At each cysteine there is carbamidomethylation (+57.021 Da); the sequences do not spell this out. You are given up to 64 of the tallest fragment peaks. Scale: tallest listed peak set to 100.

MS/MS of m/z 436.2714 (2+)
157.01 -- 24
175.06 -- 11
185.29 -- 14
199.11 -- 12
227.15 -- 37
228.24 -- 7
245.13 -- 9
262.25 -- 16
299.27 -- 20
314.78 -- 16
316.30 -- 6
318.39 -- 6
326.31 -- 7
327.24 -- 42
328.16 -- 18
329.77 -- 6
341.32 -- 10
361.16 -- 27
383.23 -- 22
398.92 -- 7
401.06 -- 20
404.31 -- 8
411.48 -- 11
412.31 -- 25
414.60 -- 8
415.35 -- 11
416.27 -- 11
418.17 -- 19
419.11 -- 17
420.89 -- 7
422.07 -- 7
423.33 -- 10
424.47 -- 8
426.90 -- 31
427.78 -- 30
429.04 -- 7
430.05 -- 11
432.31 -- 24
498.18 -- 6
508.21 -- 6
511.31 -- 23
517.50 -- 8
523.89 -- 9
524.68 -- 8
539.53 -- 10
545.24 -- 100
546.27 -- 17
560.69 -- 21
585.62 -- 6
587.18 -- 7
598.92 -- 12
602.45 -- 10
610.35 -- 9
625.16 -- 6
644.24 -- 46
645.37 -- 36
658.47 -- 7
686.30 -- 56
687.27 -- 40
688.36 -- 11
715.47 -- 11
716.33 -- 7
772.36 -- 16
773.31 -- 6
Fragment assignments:
157.01 → b2
175.06 → y1
245.13 → y2-NH3
262.25 → y2
327.24 → b4
329.77 → y6++
361.16 → y3
426.90 → prec-H2O++
432.31 → y4
511.31 → b6
545.24 → y5
546.27 → y5 isotope
610.35 → b7
658.47 → y6
715.47 → y7
772.36 → y8
773.31 → y8 isotope
Candidate: VGGILAVSR [0.99]
Elemental formula: C38H70N12O11 | Calculated mass: 870.5287 Da | Mass error: -0.5 ppm | Matched intensity: 35% | Stretches of unproven order: none

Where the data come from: Species of origin: Ceratopteris richardii. Experimental condition: run type: fraction series; material: frond extract; extract: native extract, size exclusion chromatography. The protease used was trypsin. Source instrument: Orbitrap Fusion. Fragments were measured at unit resolution, so match them within 0.5 m/z.